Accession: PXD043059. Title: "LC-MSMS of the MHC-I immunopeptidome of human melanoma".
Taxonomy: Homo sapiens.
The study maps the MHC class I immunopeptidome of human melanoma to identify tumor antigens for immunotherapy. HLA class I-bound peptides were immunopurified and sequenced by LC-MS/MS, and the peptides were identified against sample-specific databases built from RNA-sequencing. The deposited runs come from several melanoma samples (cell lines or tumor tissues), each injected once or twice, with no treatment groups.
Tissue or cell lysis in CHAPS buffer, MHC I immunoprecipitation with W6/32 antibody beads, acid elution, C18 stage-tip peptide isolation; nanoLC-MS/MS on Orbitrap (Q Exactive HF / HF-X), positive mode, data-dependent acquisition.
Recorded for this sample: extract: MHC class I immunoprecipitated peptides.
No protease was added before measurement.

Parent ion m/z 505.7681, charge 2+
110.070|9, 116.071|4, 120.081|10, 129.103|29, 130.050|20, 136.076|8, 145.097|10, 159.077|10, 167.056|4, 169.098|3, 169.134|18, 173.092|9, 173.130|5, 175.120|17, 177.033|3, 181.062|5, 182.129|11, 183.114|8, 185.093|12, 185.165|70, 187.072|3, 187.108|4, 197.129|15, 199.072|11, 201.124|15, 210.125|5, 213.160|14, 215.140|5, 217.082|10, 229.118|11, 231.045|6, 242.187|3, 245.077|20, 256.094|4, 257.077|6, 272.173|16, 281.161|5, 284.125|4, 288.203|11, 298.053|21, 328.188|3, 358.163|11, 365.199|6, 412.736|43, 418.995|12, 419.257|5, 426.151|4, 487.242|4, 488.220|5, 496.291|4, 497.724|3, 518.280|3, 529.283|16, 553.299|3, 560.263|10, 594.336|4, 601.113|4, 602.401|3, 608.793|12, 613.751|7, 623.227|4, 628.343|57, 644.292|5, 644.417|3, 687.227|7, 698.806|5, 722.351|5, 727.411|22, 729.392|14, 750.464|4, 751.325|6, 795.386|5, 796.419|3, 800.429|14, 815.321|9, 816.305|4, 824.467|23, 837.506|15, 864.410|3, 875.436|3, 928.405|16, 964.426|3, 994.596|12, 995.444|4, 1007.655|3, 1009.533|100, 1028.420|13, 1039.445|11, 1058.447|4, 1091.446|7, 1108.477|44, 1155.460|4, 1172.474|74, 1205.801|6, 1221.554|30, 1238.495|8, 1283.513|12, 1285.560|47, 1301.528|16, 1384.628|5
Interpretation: DAPVVQEPR
Posterior probability: 0.98
Modifications: none | Bonds covered: 5 of 8 | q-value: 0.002
Assignments:
ion	m/z
y5	628.343
y7^2+	412.736
y7	824.467
y6	727.411
y1	175.120
y2	272.173
a2	159.077
b3	284.125
b2	187.072